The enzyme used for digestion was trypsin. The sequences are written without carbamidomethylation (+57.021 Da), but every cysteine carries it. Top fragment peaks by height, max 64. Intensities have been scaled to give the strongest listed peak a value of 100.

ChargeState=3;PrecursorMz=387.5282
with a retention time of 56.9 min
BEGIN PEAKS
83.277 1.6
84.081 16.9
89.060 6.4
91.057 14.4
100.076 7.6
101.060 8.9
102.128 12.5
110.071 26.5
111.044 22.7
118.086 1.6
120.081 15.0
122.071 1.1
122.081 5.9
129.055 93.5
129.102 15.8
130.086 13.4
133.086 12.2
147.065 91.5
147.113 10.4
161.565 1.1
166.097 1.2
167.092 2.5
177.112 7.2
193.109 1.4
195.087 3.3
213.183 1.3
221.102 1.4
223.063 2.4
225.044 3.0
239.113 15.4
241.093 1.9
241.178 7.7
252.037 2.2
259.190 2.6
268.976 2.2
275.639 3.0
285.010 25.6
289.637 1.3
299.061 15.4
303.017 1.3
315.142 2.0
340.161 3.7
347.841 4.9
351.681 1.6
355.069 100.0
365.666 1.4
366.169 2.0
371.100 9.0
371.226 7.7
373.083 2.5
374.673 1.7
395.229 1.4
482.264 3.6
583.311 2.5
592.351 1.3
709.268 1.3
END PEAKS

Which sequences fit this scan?
THTTHTSTFK [high]

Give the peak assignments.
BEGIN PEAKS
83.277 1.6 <?>
84.081 16.9 <imm(K-NH3)>
89.060 6.4 <?>
91.057 14.4 <?>
100.076 7.6 <?>
101.060 8.9 <?>
102.128 12.5 <?>
110.071 26.5 <imm(H)>
111.044 22.7 <?>
118.086 1.6 <?>
120.081 15.0 <imm(F)>
122.071 1.1 <?>
122.081 5.9 <?>
129.055 93.5 <?>
129.102 15.8 <y1-H2O>
130.086 13.4 <y1-NH3>
133.086 12.2 <?>
147.065 91.5 <?>
147.113 10.4 <y1>
161.565 1.1 <?>
166.097 1.2 <?>
167.092 2.5 <?>
177.112 7.2 <?>
193.109 1.4 <?>
195.087 3.3 <?>
213.183 1.3 <?>
221.102 1.4 <b2-H2O>
223.063 2.4 <?>
225.044 3.0 <?>
239.113 15.4 <b2>
241.093 1.9 <?>
241.178 7.7 <?>
252.037 2.2 <?>
259.190 2.6 <?>
268.976 2.2 <?>
275.639 3.0 <?>
285.010 25.6 <?>
289.637 1.3 <b5++>
299.061 15.4 <?>
303.017 1.3 <?>
315.142 2.0 <?>
340.161 3.7 <b3>
347.841 4.9 <?>
351.681 1.6 <y6-H2O++>
355.069 100.0 <?>
365.666 1.4 <?>
366.169 2.0 <?>
371.100 9.0 <?>
371.226 7.7 <?>
373.083 2.5 <?>
374.673 1.7 <b7-H2O++>
395.229 1.4 <y3>
482.264 3.6 <y4>
583.311 2.5 <y5>
592.351 1.3 <?>
709.268 1.3 <?>
END PEAKS